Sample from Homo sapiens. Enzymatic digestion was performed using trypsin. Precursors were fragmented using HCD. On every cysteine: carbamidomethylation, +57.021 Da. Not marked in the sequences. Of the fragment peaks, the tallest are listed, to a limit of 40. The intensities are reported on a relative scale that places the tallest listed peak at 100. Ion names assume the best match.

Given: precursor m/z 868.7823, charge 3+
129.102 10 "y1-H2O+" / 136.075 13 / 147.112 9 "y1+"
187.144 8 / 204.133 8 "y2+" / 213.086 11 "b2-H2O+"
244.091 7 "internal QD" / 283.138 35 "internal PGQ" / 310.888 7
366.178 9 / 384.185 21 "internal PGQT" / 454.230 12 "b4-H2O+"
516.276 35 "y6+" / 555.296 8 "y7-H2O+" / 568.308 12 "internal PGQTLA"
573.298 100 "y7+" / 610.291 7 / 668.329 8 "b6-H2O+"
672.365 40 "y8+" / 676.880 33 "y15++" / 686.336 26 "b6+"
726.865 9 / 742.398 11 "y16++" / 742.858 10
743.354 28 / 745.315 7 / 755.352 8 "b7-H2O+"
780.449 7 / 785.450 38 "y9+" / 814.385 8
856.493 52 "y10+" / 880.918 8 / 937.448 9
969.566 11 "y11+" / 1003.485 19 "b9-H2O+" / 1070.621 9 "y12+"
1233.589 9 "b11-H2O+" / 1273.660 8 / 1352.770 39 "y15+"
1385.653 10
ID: ETLQDVSFTVMPGQTLALVGPSGAGK picked at isotope +1, probability 0.90
Monoisotopic mass: 2602.3313 Da
Cleavages seen: 12 of 25
Protein: ATP-binding cassette sub-family B member 6 (ABCB6, Q9NP58)
Residues: 604-629
Protein's organism: Homo sapiens
Stretches of unproven order: E1-V6, S7-V10, P12-Q14, P21-A24